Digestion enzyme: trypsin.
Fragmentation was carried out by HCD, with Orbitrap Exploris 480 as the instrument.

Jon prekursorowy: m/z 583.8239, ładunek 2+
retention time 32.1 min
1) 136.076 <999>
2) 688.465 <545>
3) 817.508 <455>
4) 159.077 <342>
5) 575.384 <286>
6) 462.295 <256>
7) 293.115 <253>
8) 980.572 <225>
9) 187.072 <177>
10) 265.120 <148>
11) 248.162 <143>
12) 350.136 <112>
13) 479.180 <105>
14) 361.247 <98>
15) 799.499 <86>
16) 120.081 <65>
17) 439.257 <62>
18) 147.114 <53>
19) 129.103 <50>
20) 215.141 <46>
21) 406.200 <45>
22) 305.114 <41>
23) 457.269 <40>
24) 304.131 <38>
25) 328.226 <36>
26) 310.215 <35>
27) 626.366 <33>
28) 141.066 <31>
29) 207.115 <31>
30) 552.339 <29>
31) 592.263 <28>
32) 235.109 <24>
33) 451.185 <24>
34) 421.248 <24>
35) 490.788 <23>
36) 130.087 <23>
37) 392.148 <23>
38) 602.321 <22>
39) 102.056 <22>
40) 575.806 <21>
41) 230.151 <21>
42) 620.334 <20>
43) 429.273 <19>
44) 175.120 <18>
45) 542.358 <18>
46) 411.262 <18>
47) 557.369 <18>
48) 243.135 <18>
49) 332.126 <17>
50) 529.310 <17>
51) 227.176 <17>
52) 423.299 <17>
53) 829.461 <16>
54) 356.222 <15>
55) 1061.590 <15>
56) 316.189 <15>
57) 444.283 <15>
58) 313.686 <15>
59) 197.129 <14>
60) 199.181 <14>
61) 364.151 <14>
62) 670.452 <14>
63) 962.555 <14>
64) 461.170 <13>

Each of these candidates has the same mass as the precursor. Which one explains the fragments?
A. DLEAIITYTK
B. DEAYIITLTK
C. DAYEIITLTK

Answer: C
Looking at matched b and y ions, we get 2 for A, 8 for B and 13 for C.

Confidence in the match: secure
Assigned peaks: immonium E at 102.06, y(1)-H2O at 129.10, y(1)-NH3 at 130.09, immonium Y at 136.08, y(1) at 147.11, a(2) at 159.08, b(2) at 187.07, int. IT-H2O at 197.13, int. II-CO at 199.18, int. AY-CO at 207.12, int. IT at 215.14, int. II at 227.18, y(2)-H2O at 230.15, int. AY at 235.11, int. EI at 243.14, y(2) at 248.16, int. YE-CO at 265.12, int. YE at 293.12, int. IIT-H2O at 310.22, int. TLT at 316.19, int. IIT at 328.23, b(3)-H2O at 332.13, b(3) at 350.14, int. EII at 356.22, y(3) at 361.25, int. AYE at 364.15, int. YEI at 406.20, int. ITLT at 429.27, y(4)-H2O at 444.28, a(4) at 451.19, int. EIIT at 457.27, b(4)-H2O at 461.17, y(4) at 462.30, b(4) at 479.18, y(8)^2 at 490.79, y(5)-H2O at 557.37, y(5) at 575.38, b(5) at 592.26, y(6)-H2O at 670.45, y(6) at 688.47, y(7)-H2O at 799.50, y(7) at 817.51, y(8)-H2O at 962.56, y(8) at 980.57